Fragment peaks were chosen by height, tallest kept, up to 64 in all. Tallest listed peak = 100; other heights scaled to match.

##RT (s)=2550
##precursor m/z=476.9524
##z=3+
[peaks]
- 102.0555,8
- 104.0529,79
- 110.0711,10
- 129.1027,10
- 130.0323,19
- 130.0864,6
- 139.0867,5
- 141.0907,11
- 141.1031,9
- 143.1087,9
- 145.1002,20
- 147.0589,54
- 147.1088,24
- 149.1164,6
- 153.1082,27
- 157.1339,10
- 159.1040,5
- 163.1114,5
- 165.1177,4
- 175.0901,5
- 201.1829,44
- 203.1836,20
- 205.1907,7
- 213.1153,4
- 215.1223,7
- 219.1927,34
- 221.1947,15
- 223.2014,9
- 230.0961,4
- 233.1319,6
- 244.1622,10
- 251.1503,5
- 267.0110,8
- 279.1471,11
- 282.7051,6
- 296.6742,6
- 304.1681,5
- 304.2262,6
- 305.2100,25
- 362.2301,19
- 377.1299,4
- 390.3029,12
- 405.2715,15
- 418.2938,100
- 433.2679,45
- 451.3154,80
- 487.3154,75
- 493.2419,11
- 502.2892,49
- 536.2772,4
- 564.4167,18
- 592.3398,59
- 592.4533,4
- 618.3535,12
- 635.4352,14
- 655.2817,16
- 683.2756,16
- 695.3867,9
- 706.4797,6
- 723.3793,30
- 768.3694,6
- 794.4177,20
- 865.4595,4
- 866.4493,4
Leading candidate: (+304.21)-LC(+71.04)MAALK(+304.21) (confidence 90%)
Modified residues: an iTRAQ 8-plex tag on the N-terminus, propionamide on C2 and an iTRAQ 8-plex tag on K7
Chemical formula: C49[13C]14H113N15[15N]2O15S2
Calculated mass: 1427.8454 Da
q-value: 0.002
Neutral mass: 1427.835 Da
Order not shown by the fragments: none
Fragment ions: y1 451.3154, y2++ 282.7051, y3 635.4352, y4 706.4797, b1 418.2938, b2 592.3398, b3 723.3793, b4 794.4177, b5 865.4595, a1 390.3029, a3 695.3867, internal C(+71.04)MA 377.1299, Imm-M 104.0529, tag ion 305.2100

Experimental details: The sample was prepared from Capra hircus. Proteolysis: trypsin. The spectra were recorded on Q Exactive HF.